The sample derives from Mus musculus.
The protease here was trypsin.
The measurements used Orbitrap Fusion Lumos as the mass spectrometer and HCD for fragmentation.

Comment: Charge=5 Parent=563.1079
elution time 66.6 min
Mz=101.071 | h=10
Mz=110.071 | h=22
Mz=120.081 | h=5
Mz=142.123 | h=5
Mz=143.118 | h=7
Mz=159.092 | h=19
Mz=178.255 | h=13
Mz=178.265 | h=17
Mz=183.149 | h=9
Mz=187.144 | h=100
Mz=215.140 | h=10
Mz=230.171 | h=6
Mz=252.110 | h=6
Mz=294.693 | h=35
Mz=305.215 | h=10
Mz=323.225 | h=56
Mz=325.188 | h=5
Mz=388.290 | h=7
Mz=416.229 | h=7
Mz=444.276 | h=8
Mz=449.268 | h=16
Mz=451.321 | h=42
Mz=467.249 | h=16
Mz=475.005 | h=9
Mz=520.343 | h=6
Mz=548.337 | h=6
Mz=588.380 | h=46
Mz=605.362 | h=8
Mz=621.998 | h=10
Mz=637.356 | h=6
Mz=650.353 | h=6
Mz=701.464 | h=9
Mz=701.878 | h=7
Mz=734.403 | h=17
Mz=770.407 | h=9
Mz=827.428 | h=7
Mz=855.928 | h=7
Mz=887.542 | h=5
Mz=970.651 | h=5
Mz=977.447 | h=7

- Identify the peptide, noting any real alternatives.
  (+304.21)-TLGSVGEPINHEAWEWLHK(+304.21)
Estimated probability: 99%

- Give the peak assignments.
  451.321: y1 +K(+304.21) | 588.380: y2 +H | 294.693: y2^2 | 701.464: y3 +L | 887.542: y4 +W | 444.276: y4^2 | 637.356: y7^2 +AWE | 701.878: y8^2 +E | 770.407: y9^2 +H | 827.428: y10^2 +N | 621.998: y12^3 +PI | 325.188: int PIN | 110.071: Imm-H | 159.092: Imm-W | 305.215: whole tag